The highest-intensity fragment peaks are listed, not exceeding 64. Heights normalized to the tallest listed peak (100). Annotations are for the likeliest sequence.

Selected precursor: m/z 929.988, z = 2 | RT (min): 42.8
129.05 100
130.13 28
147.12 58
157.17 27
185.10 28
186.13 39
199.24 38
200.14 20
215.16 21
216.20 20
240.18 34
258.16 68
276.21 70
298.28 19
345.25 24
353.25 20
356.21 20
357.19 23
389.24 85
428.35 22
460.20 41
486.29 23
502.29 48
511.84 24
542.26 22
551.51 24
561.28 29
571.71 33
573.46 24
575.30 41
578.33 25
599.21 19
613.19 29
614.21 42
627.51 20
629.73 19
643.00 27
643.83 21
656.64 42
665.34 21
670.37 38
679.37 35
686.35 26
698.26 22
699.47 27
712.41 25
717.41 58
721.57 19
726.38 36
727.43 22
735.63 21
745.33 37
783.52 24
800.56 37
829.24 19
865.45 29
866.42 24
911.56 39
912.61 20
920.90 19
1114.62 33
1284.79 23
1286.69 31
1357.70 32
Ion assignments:
y1 +K: 147.12
y2 +E: 276.21
y3 +L: 389.24
y4 +I: 502.29
y5 +A: 573.46
y6 +L: 686.35
y7 +N: 800.56
y10 +GKE: 1114.62
y12 +GI: 1284.79
y12(2+): 643.00
b3 +KSE: 345.25
b4 +D: 460.20
b5 +D: 575.30
b7 +GI: 745.33
b12: 1286.69
b13 +A: 1357.70
b13(2+): 679.37
y1-H2O: 129.05
y2-H2O: 258.16
b6-H2O: 614.21
y7-NH3 or b15-H2O(2+): 783.52
parent-H2O(2+): 920.90
Hits:
- KSEDDGIGKENLAILEK: almost certain
Share of listed intensity explained: 45%; Bond coverage: 11 of 16; Neutral mass: 1857.961 Da; Residues whose order the peaks leave open: K1-E3, G6-I7, G8-E10

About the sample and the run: The material is from Homo sapiens. Proteins were digested with trypsin. Fragmentation was carried out by HCD, with Q Exactive HF as the instrument. Fragment tolerance: 0.5 m/z.